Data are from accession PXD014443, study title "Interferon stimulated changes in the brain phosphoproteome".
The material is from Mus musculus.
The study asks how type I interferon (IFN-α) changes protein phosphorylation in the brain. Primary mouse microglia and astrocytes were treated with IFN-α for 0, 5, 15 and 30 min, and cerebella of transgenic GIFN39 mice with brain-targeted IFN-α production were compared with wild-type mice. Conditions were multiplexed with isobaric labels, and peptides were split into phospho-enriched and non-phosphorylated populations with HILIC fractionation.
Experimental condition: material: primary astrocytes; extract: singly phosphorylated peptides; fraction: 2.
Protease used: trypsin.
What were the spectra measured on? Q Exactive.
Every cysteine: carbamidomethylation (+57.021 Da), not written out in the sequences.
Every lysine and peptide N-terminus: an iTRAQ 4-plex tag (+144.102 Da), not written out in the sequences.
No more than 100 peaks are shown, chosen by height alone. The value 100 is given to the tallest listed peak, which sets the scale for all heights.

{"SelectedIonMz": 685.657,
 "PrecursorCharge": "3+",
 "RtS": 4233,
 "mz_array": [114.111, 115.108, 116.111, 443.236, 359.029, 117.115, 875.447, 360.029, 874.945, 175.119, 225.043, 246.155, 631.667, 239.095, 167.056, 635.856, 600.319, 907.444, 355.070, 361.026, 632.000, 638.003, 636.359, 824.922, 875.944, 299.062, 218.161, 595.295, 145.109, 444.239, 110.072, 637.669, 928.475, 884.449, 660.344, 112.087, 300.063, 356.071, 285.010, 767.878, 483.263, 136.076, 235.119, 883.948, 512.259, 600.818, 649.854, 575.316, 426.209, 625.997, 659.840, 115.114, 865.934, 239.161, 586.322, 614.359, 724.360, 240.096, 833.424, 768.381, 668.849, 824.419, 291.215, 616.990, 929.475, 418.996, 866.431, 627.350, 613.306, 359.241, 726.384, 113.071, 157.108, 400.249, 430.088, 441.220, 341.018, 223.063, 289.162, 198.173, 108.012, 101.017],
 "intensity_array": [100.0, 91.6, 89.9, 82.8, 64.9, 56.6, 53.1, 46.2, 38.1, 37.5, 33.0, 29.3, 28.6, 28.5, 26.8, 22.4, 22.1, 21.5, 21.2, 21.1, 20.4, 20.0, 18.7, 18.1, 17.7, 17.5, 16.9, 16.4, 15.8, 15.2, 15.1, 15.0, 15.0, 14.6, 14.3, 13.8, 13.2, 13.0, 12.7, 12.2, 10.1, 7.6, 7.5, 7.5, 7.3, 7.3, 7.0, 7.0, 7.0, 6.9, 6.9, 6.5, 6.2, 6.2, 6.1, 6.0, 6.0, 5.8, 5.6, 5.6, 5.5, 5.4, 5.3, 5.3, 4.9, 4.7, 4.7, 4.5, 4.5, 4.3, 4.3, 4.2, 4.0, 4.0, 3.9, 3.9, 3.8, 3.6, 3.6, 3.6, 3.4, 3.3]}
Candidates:
#1 TLSEYARPHVM(+15.99)S(+79.97)PGNR | 99%
Mods: oxidation on M11 and phosphorylation on S12 | Elemental formula: C81[13C]3H136N26[15N]O29PS | Cleavages seen: 9 of 15 | Taxon: Mus musculus | Precursor neutral mass: 2053.949 Da | Residues whose order the peaks leave open: S3-E4, Y5-R7, P8-H9, M11-S12, P13-G14
Ion assignments:
m/z 110.072: immonium H
m/z 112.087: immonium R-NH3
m/z 114.111: reporter ion
m/z 115.108: reporter ion
m/z 115.114: reporter ion
m/z 116.111: reporter ion
m/z 117.115: reporter ion
m/z 136.076: immonium Y
m/z 145.109: cleaved tag
m/z 157.108: y_1-H2O
m/z 175.119: y_1
m/z 218.161: a_1
m/z 246.155: b_1
m/z 289.162: y_2
m/z 359.241: b_2
m/z 426.209: y_4-NH3
m/z 443.236: y_4
m/z 444.239: y_4 M+1
m/z 483.263: b_7²⁺
m/z 512.259: y_5-H3PO4
m/z 575.316: b_4
m/z 600.319: b_9²⁺
m/z 600.818: b_9²⁺ M+1
m/z 649.854: b_10²⁺